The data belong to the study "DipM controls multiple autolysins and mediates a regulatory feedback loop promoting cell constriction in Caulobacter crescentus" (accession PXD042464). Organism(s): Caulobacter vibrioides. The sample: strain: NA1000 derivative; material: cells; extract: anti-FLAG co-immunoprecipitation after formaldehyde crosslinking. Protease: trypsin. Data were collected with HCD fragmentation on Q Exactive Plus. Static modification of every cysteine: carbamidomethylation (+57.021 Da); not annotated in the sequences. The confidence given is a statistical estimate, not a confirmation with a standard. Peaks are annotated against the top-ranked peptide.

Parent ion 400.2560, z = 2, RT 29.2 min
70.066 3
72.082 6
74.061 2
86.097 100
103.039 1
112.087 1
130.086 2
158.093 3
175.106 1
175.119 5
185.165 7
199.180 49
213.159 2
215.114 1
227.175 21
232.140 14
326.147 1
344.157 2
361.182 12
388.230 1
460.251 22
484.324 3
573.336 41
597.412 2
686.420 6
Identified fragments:
imm V 72.082
imm L/I 86.097
imm R-NH3 112.087
y1-NH3 158.093
y1 175.119
IV-CO internal 185.165
a2 199.180
IV internal 213.159
y2-NH3 215.114
b2 227.175
y2 232.140
y3-NH3 344.157
y3 361.182
y4 460.251
y5 573.336
y6 686.420
Potential peptides:
#1 LLIVEGR (99%)
Elemental formula: C36H66N10O10 | Precursor mass error: +1.4 ppm | Explained intensity: 94% | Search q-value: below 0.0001 | From protein: 6,7-dimethyl-8-ribityllumazine synthase 2 (ribH2, Q9A8J4) | Protein's organism: Caulobacter vibrioides | Observed mass: 798.497 Da